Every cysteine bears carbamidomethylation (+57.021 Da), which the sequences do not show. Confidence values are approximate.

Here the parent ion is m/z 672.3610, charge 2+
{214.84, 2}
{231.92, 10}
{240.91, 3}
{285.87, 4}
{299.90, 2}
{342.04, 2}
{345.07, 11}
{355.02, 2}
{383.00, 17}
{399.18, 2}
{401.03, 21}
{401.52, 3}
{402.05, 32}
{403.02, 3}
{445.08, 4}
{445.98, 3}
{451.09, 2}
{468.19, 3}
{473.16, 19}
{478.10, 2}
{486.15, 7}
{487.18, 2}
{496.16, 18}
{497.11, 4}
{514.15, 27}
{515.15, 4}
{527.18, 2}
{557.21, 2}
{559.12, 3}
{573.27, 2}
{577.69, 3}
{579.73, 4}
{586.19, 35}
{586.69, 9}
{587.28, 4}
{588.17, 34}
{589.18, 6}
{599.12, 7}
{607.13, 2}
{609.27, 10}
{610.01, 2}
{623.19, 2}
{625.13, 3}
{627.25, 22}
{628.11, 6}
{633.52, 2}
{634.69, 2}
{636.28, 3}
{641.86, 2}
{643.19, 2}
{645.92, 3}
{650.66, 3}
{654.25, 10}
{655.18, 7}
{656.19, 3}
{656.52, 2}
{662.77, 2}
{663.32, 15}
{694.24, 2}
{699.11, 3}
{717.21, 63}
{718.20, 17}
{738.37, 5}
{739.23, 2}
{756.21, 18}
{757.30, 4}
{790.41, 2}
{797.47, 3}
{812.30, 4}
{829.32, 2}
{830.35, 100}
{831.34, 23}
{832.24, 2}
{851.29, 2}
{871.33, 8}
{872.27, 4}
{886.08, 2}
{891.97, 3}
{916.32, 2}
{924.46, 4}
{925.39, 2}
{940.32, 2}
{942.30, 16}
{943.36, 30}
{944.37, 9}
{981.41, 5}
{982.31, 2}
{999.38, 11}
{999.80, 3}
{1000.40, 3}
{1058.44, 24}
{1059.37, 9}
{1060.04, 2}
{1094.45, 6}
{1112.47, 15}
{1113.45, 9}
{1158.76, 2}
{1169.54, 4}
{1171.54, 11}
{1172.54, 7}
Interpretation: TALDILEDAGLGR
Estimated confidence: 99%
Modified residues: none | Molecular formula: C57H98N16O21 | Precursor error: -1.3 ppm | Matched intensity: 81% | Bond coverage: 11 of 12 | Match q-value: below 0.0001 | Precursor neutral mass: 1342.707 Da | Residues whose order the peaks leave open: T1-A2
Marked peaks: y2 at 231.92 | y3 at 345.07 | b4-H2O at 383.00 | b4 at 401.03 | y4 at 402.05 | y4 isotope at 403.02 | y5 at 473.16 | a5 at 486.15 | b5-H2O at 496.16 | b5-H2O isotope at 497.11 | b5 at 514.15 | b5 isotope at 515.15 | y11++ at 586.19 | y6 at 588.17 | y6 isotope at 589.18 | b6-H2O at 609.27 | b6 at 627.25 | b6 isotope at 628.11 | prec-H2O++ at 663.32 | y7 at 717.21 | y7 isotope at 718.20 | b7-H2O at 738.37 | b7-H2O isotope at 739.23 | b7 at 756.21 | b7 isotope at 757.30 | y8-H2O at 812.30 | y8 at 830.35 | y8 isotope at 831.34 | b8 at 871.33 | b8 isotope at 872.27 | b9 at 942.30 | y9 at 943.36 | y9 isotope at 944.37 | b10-H2O at 981.41 | b10-H2O isotope at 982.31 | b10 at 999.38 | y10 at 1058.44 | y10 isotope at 1059.37 | b11-H2O at 1094.45 | b11 at 1112.47 | b11 isotope at 1113.45 | b12 at 1169.54 | y11 at 1171.54 | y11 isotope at 1172.54

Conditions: The sample was obtained from Rhizobium cf. leguminosarum. Experimental condition: material: whole cell lysate; treatment: sulfoquinovose. Protease: trypsin. Fragment spectra were generated by CID and measured on LTQ Orbitrap Elite. Fragments were measured at unit resolution, so match them within 0.5 m/z.